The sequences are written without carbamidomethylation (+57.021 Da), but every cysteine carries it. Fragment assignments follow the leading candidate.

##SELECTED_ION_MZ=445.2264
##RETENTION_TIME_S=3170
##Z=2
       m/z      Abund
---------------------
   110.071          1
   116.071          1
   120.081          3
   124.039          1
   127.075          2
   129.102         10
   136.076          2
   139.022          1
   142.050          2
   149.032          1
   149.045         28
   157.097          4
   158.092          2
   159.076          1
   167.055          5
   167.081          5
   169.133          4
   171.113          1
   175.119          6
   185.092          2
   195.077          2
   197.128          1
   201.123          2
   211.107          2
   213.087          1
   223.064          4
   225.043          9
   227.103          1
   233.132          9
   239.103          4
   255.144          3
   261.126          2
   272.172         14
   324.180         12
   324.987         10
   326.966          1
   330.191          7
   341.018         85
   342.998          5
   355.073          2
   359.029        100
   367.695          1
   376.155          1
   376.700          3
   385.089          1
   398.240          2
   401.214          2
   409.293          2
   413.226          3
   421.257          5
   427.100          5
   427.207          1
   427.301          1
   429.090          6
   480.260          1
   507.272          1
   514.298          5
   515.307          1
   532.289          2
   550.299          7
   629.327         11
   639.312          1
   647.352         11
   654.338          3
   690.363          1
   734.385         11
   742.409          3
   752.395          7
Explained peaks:
175.119 → y1+
272.172 → y2+
401.214 → y3+
514.298 → y4+
629.327 → y5+
742.409 → y6+
261.126 → b2+
376.155 → b3+
158.092 → y1-NH3+
255.144 → y2-NH3+
197.128 → b2-CH4SO+
233.132 → a2+
413.226 → precursor-CH4SO++
Best hit: M[+15.9949]LDLEPR
P(correct): 0.90
PTMs: oxidation on M1
Molecular formula: C37H64N10O13S
Precursor error: +0.8 ppm
Cleavages seen: 6 of 6
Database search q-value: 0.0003
Residues whose order the peaks leave open: none
Likely interfering peptide: GVSPEFVR [z=2] - b2+ 157.097, y3+ 421.257, y4+ 550.299, y5+ 647.352, y6+ 734.385

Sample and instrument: The specimen is from Mycobacterium tuberculosis H37Rv. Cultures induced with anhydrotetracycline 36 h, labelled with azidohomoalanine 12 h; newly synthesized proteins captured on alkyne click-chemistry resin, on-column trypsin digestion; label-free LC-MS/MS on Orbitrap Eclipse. The digestion used trypsin. The spectra were recorded on Orbitrap Eclipse.